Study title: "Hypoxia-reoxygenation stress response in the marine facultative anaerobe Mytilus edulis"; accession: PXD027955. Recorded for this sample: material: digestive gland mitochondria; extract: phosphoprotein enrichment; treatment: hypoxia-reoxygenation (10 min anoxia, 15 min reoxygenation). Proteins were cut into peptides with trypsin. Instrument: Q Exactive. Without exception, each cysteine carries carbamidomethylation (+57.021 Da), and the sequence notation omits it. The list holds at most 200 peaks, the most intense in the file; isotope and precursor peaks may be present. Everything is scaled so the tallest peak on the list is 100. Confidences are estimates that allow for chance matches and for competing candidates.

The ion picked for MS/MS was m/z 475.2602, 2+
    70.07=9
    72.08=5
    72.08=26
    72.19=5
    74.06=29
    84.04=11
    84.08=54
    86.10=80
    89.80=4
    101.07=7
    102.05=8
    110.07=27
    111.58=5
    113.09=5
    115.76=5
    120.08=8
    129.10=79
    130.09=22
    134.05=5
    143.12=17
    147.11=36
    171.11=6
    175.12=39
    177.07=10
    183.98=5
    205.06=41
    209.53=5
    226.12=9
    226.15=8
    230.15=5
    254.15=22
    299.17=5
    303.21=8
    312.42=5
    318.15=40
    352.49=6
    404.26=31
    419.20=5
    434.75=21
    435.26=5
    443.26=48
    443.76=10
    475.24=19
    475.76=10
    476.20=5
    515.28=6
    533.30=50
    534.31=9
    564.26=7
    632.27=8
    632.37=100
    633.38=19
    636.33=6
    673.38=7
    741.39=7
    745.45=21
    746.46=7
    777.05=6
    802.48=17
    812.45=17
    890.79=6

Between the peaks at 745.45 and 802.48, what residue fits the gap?
The gap equals 57.03 and corresponds to glycine (G), which has a residue mass of 57.02.

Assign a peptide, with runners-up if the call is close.
M[Oxidation]GLVETKR
Confidence in the match: 0.99

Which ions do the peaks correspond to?
imm. V 72.08 | imm. T 74.06 | imm. E-H2O 84.04 | imm. K-NH3 84.08 | imm. L/I 86.10 | imm. E 102.05 | internal-GL-CO 143.12 | internal-GL 171.11 | y1 175.12 | a2 177.07 | b2 205.06 | internal-TK 230.15 | b3-CH4SO 254.15 | y2 303.21 | b3 318.15 | y3 404.26 | precursor-CH4SO++ 443.26 | precursor-CH4SO++ isotope 443.76 | y4 533.30 | y4 isotope 534.31 | y5 632.37 | y5 isotope 633.38 | y6 745.45 | y7 802.48

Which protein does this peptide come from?
AUH (MEDL_12430, A0A8S3QPT5), residues 245 to 252.

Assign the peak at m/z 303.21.
m/z 303.21 represents y2, namely the last 2 residues (KR), charge 1+.

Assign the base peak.
The peak at m/z 632.37 belongs to y5, i.e. the last 5 residues (VETKR), charge 1+.